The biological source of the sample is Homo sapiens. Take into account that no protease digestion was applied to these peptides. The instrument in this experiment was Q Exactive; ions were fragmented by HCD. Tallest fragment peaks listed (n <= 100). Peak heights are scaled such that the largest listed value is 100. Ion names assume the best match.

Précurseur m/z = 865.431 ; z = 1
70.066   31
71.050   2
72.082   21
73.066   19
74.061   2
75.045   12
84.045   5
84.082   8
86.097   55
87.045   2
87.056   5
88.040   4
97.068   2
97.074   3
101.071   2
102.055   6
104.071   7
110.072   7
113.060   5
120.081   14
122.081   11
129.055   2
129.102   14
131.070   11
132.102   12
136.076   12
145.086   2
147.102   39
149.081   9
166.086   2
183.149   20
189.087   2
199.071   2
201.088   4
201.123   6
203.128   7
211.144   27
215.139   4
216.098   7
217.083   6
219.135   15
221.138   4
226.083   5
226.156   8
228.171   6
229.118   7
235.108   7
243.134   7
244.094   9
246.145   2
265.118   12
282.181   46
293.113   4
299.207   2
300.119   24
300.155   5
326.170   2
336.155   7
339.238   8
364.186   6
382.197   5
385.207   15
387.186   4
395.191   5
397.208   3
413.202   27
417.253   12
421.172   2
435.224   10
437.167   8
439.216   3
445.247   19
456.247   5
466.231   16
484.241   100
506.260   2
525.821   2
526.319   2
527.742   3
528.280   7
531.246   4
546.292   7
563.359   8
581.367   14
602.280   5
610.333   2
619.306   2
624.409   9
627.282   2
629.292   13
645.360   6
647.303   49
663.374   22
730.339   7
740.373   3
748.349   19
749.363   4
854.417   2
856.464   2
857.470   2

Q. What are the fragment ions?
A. {"y(2)+ +TV": 219.135, "y(3)+ +Y": 382.197, "y(6)+ +PLA": 663.374, "b(3)+ +SDP": 300.119, "b(4)+ +L": 413.202, "b(5)+ +A": 484.241, "b(6)+ +Y": 647.303, "b(7)+ +T": 748.349, "y(2)-H2O+": 201.123, "y(3)-H2O+": 364.186, "y(4)-H2O+": 435.224, "y(6)-H2O+": 645.360, "b(4)-H2O+": 395.191, "b(5)-H2O+": 466.231, "b(6)-H2O+": 629.292, "b(7)-H2O+": 730.339, "a(4)+": 385.207, "a(5)+": 456.247, "a(6)+": 619.306, "int. PL-CO": 183.149, "int. PL": 211.144, "int. AY": 235.108, "int. YT": 265.118, "int. PLA": 282.181, "int. DPL": 326.170, "int. AYT": 336.155, "int. DPLA": 397.208, "int. PLAY": 445.247, "int. PLAYT": 546.292, "P immonium": 70.066, "V immonium": 72.082, "T immonium": 74.061, "L/I immonium": 86.097, "D immonium": 88.040, "Y immonium": 136.076}

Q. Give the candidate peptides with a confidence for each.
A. SDPLAYTV, near certain, 99%

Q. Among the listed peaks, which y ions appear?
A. y2, y3 and y6.

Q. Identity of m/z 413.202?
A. m/z 413.202 is identified as b(4)+, representing the first 4 residues (SDPL), charge 1+.

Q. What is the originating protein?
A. Histone-lysine N-methyltransferase SMYD3 (SMYD3, Q9H7B4), residues 33 to 40.